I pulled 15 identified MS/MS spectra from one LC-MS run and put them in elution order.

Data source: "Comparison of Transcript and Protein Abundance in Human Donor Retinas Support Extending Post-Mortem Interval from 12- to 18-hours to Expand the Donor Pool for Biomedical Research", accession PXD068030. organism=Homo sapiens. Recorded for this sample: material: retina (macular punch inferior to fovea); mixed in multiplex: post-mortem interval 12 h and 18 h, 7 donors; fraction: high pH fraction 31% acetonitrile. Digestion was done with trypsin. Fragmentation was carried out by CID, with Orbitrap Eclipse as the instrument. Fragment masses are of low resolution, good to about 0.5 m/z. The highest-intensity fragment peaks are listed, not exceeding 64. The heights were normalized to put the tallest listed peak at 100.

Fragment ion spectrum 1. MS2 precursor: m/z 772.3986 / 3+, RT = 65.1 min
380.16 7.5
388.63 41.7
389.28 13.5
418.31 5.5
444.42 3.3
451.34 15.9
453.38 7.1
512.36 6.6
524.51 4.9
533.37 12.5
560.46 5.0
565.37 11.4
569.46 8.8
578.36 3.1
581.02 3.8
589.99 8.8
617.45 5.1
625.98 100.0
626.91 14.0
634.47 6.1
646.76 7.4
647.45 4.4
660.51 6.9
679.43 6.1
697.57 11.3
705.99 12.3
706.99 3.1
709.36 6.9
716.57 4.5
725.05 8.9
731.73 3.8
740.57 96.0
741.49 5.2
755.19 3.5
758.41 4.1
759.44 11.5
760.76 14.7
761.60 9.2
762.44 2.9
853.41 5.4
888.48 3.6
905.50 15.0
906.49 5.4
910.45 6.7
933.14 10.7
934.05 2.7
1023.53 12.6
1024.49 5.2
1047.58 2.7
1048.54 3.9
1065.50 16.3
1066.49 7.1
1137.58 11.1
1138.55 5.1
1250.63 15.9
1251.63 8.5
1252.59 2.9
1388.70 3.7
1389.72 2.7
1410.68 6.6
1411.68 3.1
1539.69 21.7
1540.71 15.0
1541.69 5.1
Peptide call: [TMTpro]-LC[Carbamidomethyl]MGSGLNLC[Carbamidomethyl]EPNNK[TMTpro] (0.99)
Fragment ions: y4^2 388.63, b1 418.31, y1 451.34, y5^2 453.38, b7^2 512.36, y6^2 533.37, y2 565.37, b8^2 569.46, b2 578.36, y7^2 589.99, b9^2 625.98, y8^2 646.76, y3 679.43, b10^2 705.99, b3 709.36, y4-H2O 758.41, y4-NH3 759.44, b5 853.41, y5-NH3 888.48, y5 905.50, y5 13C 906.49, b6 910.45, b14^2 933.14, b7 1023.53, b7 13C 1024.49, y6-H2O 1047.58, y6-NH3 1048.54, y6 1065.50, y6 13C 1066.49, b8 1137.58, b8 13C 1138.55, b9 1250.63, b9 13C 1251.63, y9-NH3 1388.70, y9-NH3 13C 1389.72, b10 1410.68, b10 13C 1411.68, b11 1539.69, b11 13C 1540.71

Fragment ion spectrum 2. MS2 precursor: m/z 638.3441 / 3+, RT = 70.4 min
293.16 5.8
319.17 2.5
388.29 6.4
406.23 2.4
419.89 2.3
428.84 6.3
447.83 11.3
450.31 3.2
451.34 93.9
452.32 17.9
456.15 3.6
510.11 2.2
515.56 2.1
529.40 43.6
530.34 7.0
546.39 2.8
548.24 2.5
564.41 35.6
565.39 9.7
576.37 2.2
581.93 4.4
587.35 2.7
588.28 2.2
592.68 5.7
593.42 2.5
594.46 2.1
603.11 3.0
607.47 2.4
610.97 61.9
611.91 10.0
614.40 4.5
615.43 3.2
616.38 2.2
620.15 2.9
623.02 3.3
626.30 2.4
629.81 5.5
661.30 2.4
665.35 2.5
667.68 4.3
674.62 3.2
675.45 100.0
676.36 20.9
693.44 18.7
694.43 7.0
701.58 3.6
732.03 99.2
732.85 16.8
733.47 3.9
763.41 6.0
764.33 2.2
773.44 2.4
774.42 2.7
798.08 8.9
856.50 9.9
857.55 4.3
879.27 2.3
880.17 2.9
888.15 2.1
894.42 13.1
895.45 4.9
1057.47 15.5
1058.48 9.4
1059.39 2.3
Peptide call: [TMTpro]-C[Carbamidomethyl]GIQMYYELK[TMTpro] (0.99)
Fragment ions: b5^2 447.83, y1 451.34, y1 13C 452.32, b6^2 529.40, y2-H2O 546.39, y2 564.41, y2 13C 565.39, b7^2 610.97, b8^2 675.45, y3 693.44, y3 13C 694.43, b9^2 732.03, b4 763.41, b4 13C 764.33, y4 856.50, y4 13C 857.55, b5 894.42, b5 13C 895.45, b6 1057.47, b6 13C 1058.48

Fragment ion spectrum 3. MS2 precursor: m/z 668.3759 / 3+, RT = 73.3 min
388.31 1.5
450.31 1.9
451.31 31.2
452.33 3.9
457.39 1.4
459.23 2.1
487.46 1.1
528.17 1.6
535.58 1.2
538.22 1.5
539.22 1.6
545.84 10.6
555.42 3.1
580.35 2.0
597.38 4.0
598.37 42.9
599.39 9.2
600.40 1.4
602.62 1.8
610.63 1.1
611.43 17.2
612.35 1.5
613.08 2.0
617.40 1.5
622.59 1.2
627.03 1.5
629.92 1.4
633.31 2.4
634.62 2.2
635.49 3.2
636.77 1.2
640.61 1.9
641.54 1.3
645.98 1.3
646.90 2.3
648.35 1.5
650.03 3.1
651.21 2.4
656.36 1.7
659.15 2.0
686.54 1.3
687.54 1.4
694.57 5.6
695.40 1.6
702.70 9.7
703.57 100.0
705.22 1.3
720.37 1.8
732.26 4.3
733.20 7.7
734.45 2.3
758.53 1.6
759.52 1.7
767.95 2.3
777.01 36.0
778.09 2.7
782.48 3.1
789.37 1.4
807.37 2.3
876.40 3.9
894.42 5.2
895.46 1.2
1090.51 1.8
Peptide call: [TMTpro]-DVNSSSPVMLAFK[TMTpro] (0.99)
Fragment ions: y1 451.31, y1 13C 452.33, b8^2 545.84, y7^2 555.42, y2-H2O 580.35, y2 598.37, y2 13C 599.39, b9^2 611.43, b3 633.31, b11^2 703.57, b12-H2O^2 767.95, b12^2 777.01, y4 782.48, b5 807.37, b6-H2O 876.40, b6 894.42, b6 13C 895.46

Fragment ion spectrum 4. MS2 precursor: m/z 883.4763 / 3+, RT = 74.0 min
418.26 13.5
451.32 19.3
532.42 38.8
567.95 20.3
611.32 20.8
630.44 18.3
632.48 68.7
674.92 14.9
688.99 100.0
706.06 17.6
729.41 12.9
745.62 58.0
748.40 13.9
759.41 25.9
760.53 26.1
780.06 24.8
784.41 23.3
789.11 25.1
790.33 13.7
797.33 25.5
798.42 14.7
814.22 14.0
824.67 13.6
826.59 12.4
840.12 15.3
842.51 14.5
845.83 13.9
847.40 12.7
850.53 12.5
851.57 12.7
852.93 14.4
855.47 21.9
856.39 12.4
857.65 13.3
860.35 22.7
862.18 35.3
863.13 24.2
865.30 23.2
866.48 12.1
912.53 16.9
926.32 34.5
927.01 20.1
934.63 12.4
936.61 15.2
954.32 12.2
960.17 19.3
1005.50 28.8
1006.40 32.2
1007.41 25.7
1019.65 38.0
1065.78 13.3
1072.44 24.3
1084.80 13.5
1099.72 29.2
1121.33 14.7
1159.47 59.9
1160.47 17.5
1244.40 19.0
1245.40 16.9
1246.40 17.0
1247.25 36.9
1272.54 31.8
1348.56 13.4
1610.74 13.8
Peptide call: [TMTpro]-IVIPAHQAEILSC[Carbamidomethyl]DWC[Carbamidomethyl]K[TMTpro] (0.99)
Fragment ions: b1 418.26, y1 451.32, b7^2 532.42, b8^2 567.95, y2 611.32, b3 630.44, b9^2 632.48, b10^2 688.99, b11^2 745.62, b12-H2O^2 780.06, b12^2 789.11, y3 797.33, y11^2 857.65, y4 912.53, y12^2 or b14^2 926.32, b15^2 1019.65, y5 1072.44, b16^2 1099.72, y6 1159.47, y6 13C 1160.47, y7 1272.54

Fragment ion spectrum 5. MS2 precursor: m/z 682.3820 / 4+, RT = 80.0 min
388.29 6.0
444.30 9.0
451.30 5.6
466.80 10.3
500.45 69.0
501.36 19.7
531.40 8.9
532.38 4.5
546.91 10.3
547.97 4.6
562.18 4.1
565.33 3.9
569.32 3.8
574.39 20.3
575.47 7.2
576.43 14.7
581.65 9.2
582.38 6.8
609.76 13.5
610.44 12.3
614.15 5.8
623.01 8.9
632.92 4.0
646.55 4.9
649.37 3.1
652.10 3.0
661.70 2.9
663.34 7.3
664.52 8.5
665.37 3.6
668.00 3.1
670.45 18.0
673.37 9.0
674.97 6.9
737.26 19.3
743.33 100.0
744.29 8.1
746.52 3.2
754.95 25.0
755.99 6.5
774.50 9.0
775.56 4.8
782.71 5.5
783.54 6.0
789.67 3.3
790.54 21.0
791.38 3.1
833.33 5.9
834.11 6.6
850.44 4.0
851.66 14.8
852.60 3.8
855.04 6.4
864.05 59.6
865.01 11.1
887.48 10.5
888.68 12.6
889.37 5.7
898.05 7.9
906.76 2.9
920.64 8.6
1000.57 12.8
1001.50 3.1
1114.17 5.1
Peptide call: [TMTpro]-ILGADLIFAC[Carbamidomethyl]GETEK[TMTpro]PEVR (0.99)
Fragment ions: y5^2 466.80, y4 500.45, y4 13C 501.36, b2 531.40, y12^3 576.43, b9^2 609.76, y9^2 674.97, y10^2 754.95, b5 774.50, b5 13C 775.56, y11^2 790.54, y12^2 864.05, b6 887.48, b14^2 898.05, y13^2 920.64, b7 1000.57, b7 13C 1001.50, b15^2 1114.17

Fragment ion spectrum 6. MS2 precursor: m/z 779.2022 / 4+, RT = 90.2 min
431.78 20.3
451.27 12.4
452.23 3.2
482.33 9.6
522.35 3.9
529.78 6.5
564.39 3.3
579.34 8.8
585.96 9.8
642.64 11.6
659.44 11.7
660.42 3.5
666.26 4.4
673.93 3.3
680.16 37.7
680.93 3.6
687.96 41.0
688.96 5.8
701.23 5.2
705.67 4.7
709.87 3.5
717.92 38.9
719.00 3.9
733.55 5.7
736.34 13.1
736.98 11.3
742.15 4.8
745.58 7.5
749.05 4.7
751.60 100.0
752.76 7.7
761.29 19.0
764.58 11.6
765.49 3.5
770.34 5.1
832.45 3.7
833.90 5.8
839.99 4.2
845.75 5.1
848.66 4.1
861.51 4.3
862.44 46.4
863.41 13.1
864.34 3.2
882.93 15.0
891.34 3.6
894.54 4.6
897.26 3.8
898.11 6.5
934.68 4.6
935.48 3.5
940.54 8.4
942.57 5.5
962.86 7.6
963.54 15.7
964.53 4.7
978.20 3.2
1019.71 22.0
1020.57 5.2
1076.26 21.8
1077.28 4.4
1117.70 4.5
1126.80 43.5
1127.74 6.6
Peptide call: [TMTpro]-ERPISLGIFPLPAGDGLLTPDAQK[TMTpro] (0.99)
Fragment ions: y5^2 431.78, y1 451.27, y1 13C 452.23, y6^2 482.33, y2 579.34, b8^2 585.96, b9^2 or a3 659.44, y12-H2O^2 736.34, b11^2 764.58, b13^2 848.66, y5 862.44, y5 13C 863.41, b15^2 934.68, y6 963.54, y6 13C 964.53, b17^2 1019.71, b18^2 1076.26, b19^2 1126.80

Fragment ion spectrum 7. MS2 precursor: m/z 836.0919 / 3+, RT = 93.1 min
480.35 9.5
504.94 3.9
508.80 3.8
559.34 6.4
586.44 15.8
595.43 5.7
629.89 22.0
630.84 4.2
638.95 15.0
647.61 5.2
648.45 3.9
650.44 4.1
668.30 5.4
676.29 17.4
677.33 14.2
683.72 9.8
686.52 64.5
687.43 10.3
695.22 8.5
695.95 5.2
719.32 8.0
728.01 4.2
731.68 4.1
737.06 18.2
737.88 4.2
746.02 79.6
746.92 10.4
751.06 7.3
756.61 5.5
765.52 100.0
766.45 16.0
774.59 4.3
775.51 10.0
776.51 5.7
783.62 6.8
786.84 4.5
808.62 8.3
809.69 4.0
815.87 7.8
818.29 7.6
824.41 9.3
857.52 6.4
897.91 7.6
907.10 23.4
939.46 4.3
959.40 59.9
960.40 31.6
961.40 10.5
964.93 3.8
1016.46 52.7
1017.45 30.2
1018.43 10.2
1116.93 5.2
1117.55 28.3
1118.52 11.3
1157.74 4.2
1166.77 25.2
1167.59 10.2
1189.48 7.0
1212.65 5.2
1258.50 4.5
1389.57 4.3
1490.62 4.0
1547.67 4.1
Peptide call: [TMTpro]-SWVFDSYSLTGPSVC[Carbamidomethyl]ELVR (0.99)
Fragment ions: y8^2 480.35, y9^2 508.80, y10^2 559.34, b8^2 638.95, y12-H2O^2 650.44, y5 676.29, b9-H2O^2 686.52, b9^2 695.22, b10-H2O^2 737.06, b10^2 746.02, b11-H2O^2 765.52, b11^2 774.59, y6 or y14-H2O^2 775.51, b4 824.41, b13-H2O^2 857.52, b14-H2O^2 or y16-NH3^2 907.10, b5 939.46, y8 959.40, y8 13C 960.40, y17^2 964.93, y9 1016.46, y9 13C 1017.45, b17^2 1116.93, y10 1117.55, y10 13C 1118.52, b18^2 1166.77, b7 1189.48, b8-H2O 1258.50, b9 1389.57, b10 1490.62, b11 1547.67

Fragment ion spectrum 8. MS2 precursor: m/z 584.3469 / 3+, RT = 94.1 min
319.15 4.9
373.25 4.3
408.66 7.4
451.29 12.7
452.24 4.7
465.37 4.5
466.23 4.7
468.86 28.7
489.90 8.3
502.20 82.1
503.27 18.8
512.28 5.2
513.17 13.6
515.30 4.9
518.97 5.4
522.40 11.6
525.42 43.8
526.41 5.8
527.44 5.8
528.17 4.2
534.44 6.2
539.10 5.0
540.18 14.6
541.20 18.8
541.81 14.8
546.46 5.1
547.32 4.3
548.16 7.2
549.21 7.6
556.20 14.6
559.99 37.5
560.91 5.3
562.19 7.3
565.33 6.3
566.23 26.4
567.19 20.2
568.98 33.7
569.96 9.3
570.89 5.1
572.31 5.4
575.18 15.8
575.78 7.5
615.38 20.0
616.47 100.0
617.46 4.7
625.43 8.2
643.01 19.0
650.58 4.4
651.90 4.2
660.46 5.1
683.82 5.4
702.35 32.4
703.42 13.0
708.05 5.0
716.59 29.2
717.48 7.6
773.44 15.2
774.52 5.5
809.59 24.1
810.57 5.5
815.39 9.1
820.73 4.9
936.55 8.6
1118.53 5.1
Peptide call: [TMTpro]-ELLLYLSLPETR (0.99)
Fragment ions: b5^2 468.86, y8^2 489.90, y4 502.20, y4 13C 503.27, b6^2 525.42, y9^2 546.46, b7-H2O^2 559.99, b7^2 568.98, y5 615.38, b8-H2O^2 616.47, b8^2 625.43, b3 660.46, y6 702.35, y6 13C 703.42, b4 773.44, b4 13C 774.52, y7 815.39, b5 936.55

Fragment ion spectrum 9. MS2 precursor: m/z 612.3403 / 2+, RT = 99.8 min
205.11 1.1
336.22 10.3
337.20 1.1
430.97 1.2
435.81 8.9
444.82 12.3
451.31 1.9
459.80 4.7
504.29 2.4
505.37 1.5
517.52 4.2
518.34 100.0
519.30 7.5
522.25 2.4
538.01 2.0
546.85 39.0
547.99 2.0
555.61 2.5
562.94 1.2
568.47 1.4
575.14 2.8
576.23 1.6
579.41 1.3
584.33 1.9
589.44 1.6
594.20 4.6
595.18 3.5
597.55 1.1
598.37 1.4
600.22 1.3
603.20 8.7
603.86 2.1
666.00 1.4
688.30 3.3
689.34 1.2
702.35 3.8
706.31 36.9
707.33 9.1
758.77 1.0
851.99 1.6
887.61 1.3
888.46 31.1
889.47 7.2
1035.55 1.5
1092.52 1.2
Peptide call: [TMTpro]-GGVPSWFGL (0.99)
Fragment ions: y3 336.22, y4-H2O 504.29, b3 518.34, b3 13C 519.30, y4 522.25, precursor-H2O^2 603.20, y6-H2O 688.30, y6-H2O 13C 689.34, b5 702.35, y6 706.31, y6 13C 707.33, b6 888.46, b6 13C 889.47, b7 1035.55, b8 1092.52

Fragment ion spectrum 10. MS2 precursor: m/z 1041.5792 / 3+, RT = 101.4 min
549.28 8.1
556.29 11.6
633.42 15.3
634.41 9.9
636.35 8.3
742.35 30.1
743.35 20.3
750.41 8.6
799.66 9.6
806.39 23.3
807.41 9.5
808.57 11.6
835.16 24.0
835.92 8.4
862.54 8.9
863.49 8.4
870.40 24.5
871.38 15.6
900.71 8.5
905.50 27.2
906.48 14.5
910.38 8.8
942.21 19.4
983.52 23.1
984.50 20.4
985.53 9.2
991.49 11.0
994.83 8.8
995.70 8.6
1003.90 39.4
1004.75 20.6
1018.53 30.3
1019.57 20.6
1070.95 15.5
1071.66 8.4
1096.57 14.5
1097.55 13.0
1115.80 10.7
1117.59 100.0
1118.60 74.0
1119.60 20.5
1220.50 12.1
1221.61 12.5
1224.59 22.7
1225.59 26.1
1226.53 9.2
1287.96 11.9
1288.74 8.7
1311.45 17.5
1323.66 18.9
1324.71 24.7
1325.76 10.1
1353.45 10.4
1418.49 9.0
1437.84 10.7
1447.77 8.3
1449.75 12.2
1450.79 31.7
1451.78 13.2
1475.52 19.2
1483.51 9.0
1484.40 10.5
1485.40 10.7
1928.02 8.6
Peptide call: [TMTpro]-EDGSIVIVPATQTAIVQLLQGEHMLR (0.99)
Fragment ions: b2 549.28, y4 556.29, y6 742.35, b13-H2O^2 799.66, b5 806.39, b5 13C 807.41, b13^2 808.57, b14-H2O^2 835.16, y7 870.40, y7 13C 871.38, b15^2 900.71, b6 905.50, b6 13C 906.48, y8 983.52, y18^2 1003.90, b7 1018.53, b7 13C 1019.57, y9 1096.57, b8 1117.59, b8 13C 1118.60, y10 1224.59, y24^2 1287.96, y11 1323.66, b24^2 1418.49

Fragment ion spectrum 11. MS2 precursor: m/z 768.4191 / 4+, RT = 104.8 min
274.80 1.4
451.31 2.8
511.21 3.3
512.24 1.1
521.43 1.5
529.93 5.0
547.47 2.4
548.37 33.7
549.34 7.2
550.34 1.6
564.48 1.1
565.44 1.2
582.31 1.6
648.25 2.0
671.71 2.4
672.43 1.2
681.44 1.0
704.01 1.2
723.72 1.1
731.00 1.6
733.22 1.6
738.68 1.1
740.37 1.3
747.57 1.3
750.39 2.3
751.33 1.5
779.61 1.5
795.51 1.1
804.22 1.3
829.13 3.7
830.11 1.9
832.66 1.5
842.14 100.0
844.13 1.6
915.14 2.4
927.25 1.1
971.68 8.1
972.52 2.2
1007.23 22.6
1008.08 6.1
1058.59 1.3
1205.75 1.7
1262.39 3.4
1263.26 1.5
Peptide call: [TMTpro]-LALVHDMAEC[Carbamidomethyl]IVGDIAPADNIPK[TMTpro] (0.90)
Fragment ions: y1 451.31, y7^2 529.93, y2 548.37, y2 13C 549.34, b12^2 829.13, b14^2 915.14, b15^2 971.68, b16^2 1007.23, b21^2 1262.39

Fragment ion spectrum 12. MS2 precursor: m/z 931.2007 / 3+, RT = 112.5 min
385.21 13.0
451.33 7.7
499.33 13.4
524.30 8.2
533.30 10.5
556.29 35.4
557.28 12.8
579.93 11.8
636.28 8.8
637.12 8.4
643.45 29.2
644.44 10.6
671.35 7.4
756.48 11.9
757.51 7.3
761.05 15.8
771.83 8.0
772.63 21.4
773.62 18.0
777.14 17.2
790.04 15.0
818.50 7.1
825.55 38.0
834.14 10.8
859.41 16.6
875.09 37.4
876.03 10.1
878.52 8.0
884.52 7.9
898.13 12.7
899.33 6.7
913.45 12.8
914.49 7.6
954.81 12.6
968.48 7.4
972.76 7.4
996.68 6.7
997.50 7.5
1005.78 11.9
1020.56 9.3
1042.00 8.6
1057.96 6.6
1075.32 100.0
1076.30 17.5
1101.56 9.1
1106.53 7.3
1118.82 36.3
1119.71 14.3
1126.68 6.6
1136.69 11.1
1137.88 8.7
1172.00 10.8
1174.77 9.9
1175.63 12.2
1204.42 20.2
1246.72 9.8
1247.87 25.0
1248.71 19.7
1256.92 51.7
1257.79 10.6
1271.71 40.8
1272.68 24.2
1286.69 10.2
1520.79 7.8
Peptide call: [TMTpro]-EVPTGALEGLPALLELQLSGNPLR (0.99)
Fragment ions: y3 385.21, y4 499.33, b2 533.30, y5 556.29, y5 13C 557.28, b9^2 579.93, y6 643.45, y6 13C 644.44, y7 756.48, y7 13C 757.51, y14^2 761.05, b13^2 777.14, b6 859.41, y8 884.52, b15^2 898.13, b16^2 954.81, y9 997.50, b18^2 1075.32, b8 1101.56, b19^2 1118.82, y10 1126.68, b21^2 1204.42, b10 1271.71, b10 13C 1272.68, y14 1520.79

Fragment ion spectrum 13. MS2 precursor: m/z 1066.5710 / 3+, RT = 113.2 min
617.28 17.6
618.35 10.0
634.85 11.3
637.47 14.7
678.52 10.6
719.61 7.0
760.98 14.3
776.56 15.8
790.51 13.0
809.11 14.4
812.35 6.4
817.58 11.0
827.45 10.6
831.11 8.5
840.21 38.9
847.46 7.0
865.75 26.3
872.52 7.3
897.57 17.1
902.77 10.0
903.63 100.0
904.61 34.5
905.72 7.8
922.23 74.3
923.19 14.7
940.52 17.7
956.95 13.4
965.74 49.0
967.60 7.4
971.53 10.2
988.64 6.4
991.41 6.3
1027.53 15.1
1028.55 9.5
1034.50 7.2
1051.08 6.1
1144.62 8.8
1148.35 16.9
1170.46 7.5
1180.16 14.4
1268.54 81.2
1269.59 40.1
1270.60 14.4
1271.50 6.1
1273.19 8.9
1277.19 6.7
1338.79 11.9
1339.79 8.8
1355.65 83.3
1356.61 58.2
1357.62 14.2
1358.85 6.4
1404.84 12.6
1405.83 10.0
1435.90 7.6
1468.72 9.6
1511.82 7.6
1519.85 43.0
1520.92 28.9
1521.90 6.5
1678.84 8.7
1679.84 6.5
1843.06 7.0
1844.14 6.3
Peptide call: [TMTpro]-TIVTALPGSFLDPLLSPSLM[Oxidation]EDYELR (0.90)
Fragment ions: y10^2 634.85, y11^2 678.52, b4 719.61, b5 790.51, b13^2 809.11, y14-H2O^2 831.11, y14^2 840.21, b14^2 865.75, y15^2 897.57, b6 903.63, b6 13C 904.61, b15^2 922.23, b16^2 965.74, y7 971.53, y17^2 1027.53, b9 1144.62, y20^2 1148.35, y10 1268.54, y10 13C 1269.59, y11 1355.65, y11 13C 1356.61, b11 1404.84, b11 13C 1405.83, y12 1468.72, b12 1519.85, b12 13C 1520.92, y14 1678.84, y14 13C 1679.84, b15 1843.06, b15 13C 1844.14

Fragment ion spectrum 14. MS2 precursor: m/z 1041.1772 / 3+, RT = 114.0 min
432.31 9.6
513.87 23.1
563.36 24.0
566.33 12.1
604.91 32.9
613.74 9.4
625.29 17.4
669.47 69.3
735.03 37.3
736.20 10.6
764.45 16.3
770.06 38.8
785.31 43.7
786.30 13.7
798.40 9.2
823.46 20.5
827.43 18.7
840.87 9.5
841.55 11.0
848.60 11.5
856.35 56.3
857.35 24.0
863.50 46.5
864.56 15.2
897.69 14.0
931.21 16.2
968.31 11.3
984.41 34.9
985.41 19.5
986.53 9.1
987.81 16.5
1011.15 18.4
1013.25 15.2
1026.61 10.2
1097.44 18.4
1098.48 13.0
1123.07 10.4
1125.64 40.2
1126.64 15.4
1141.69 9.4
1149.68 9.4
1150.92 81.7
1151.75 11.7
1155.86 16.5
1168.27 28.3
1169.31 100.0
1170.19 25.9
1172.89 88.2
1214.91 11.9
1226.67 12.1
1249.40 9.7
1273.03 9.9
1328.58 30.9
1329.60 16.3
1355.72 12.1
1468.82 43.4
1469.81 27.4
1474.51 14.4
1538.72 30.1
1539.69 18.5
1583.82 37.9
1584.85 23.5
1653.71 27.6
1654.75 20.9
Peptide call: [TMTpro]-AMGSIVYVTEIDPIC[Carbamidomethyl]ALQAC[Carbamidomethyl]MDGFR (0.99)
Fragment ions: y5 625.29, b11^2 735.03, b5 764.45, y13^2 770.06, y6 785.31, y6 13C 786.30, y14^2 827.43, b13^2 840.87, y7 856.35, y7 13C 857.35, b6 863.50, b6 13C 864.56, b14^2 897.69, y8 984.41, y8 13C 985.41, b16^2 1013.25, b7 1026.61, y9 1097.44, y9 13C 1098.48, b8 1125.64, b8 13C 1126.64, b19^2 1169.31, b9 1226.67, b20^2 1249.40, y11 1328.58, y11 13C 1329.60, b10 1355.72, b11 1468.82, b11 13C 1469.81, b24^2 1474.51, y13 1538.72, y13 13C 1539.69, b12 1583.82, b12 13C 1584.85, y14 1653.71, y14 13C 1654.75

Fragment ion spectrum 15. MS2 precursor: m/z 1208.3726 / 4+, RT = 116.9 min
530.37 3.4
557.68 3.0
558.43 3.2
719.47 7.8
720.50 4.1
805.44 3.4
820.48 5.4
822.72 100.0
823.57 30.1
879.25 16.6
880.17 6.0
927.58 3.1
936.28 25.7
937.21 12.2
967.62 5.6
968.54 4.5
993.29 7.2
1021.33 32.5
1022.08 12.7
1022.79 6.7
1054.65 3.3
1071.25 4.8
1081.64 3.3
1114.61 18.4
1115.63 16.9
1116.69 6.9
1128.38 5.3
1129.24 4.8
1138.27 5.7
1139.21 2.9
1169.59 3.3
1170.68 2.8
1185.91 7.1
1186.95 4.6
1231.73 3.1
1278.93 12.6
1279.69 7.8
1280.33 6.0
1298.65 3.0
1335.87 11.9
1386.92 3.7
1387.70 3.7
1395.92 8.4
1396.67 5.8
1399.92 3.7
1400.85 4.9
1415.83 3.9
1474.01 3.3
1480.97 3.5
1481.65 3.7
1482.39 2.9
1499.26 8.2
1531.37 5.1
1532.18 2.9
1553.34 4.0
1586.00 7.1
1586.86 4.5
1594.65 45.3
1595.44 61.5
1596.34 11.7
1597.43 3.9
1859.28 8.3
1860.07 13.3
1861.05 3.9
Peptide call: [TMTpro]-LTSITFSDENDDQDFELWDDVGLNIPK[TMTpro]PPDLLQLYR (0.90)
Fragment ions: b4 719.47, b4 13C 720.50, y6 805.44, b5 820.48, y11^2 822.72, y12^2 879.25, y13^2 936.28, b6 967.62, y15^2 or y23^3 1021.33, b7 1054.65, y9 1114.61, y17^2 1128.38, b8 1169.59, b8 13C 1170.68, y18^2 1185.91, y19^2 1278.93, b9 1298.65, b21^2 1395.92, y21^2 1399.92, b23^2 1480.97, b25^2 or y24^2 1594.65, b27^2 1859.28